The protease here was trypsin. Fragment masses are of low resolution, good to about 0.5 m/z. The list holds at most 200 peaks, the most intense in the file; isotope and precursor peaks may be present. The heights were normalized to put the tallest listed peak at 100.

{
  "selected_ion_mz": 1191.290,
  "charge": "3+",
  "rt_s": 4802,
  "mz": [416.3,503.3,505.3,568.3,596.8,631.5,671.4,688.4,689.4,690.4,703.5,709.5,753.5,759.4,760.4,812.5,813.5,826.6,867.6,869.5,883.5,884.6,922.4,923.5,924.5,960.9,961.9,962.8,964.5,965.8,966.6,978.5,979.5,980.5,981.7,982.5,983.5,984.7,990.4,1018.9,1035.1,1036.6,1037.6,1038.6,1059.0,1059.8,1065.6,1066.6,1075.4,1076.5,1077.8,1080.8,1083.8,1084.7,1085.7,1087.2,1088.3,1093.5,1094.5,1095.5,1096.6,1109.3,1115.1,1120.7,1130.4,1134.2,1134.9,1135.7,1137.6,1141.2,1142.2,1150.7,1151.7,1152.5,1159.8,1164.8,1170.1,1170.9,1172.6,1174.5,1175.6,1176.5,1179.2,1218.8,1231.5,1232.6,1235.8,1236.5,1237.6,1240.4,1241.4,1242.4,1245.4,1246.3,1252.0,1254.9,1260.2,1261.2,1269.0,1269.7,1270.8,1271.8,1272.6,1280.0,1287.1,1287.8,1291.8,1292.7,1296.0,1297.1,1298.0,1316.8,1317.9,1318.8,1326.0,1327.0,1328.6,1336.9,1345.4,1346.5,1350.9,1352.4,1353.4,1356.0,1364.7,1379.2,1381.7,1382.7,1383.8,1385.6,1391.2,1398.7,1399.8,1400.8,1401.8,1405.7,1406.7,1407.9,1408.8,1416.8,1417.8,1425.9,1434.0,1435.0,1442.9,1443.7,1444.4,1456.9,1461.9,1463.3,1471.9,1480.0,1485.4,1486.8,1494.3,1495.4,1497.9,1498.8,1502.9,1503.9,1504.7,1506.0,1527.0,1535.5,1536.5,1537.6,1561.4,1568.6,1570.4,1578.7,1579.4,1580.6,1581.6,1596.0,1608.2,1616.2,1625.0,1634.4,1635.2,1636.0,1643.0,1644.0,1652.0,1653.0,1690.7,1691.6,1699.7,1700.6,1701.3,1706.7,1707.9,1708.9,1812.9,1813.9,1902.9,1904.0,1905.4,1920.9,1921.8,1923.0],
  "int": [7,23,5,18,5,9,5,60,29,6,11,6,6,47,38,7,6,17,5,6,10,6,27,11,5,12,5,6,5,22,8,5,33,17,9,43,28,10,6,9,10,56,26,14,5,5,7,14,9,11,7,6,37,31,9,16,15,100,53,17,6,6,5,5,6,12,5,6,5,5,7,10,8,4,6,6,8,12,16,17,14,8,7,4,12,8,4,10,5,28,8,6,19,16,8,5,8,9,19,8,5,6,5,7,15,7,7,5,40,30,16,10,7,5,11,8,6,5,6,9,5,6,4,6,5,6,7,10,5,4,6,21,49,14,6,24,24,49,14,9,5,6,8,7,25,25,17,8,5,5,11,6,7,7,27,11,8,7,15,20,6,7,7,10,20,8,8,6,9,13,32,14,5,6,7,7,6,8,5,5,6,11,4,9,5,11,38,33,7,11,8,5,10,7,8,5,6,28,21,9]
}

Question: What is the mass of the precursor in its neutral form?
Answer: 3570.848 Da = 3 × (m/z − 1.00728).

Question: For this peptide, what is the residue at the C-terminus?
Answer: R, that is, arginine.

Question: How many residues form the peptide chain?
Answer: Length: 35 residues.

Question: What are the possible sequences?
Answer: LVINQPFAVTSTQGSYDVFVNVVGGGYAGQSGAIR
P(correct): 90%

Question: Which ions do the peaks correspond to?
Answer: 416.3 [y4] | 503.3 [y5] | 568.3 [b5] | 631.5 [y6] | 688.4 [y7] | 689.4 [y7+i] | 703.5 [y15²⁺] | 759.4 [y8] | 812.5 [b7] | 826.6 [y17²⁺] | 883.5 [b8] | 884.6 [b8+i] | 922.4 [y9] | 923.5 [y9+i] | 979.5 [y10] | 980.5 [y10+i] | 982.5 [b9] | 983.5 [b9+i] | 1036.6 [y11] | 1037.6 [y11+i] | 1065.6 [b10-H2O] | 1066.6 [b10-NH3] | 1076.5 [y12-NH3] | 1083.8 [b20²⁺ or b10] | 1087.2 [y22²⁺] | 1093.5 [y12] | 1094.5 [y12+i] | 1240.4 [b23²⁺] | 1245.4 [y25²⁺] | 1269.0 [b24²⁺] | 1271.8 [b12] | 1272.6 [b12+i] | 1296.0 [y26²⁺] | 1316.8 [b26-H2O²⁺] | 1326.0 [b26²⁺] | 1381.7 [b13-H2O] | 1382.7 [b13-NH3] | 1383.8 [b13-NH3+i] | 1399.8 [b13] | 1400.8 [b13+i] | 1405.7 [y15] | 1406.7 [y15+i] | 1442.9 [b28²⁺] | 1456.9 [b14] | 1486.8 [y16-H2O] | 1502.9 [y30²⁺] | 1535.5 [b30²⁺] | 1699.7 [b34²⁺] | 1902.9 [b18-H2O] | 1920.9 [b18] | 1921.8 [b18+i]

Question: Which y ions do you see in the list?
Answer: y4, y5, y6, y7, y8, y9, y10, y11, y12, y15, y17, y22, y25, y26 and y30.

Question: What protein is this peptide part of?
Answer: Small ribosomal subunit protein uS9 (rpsI, Q8E7E4, Streptococcus agalactiae), residues 46 to 80.

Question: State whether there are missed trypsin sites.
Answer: Missed sites: 0.

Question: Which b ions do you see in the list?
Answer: b5, b7, b8, b9, b12, b13, b14, b18, b23, b24, b26, b28, b30 and b34.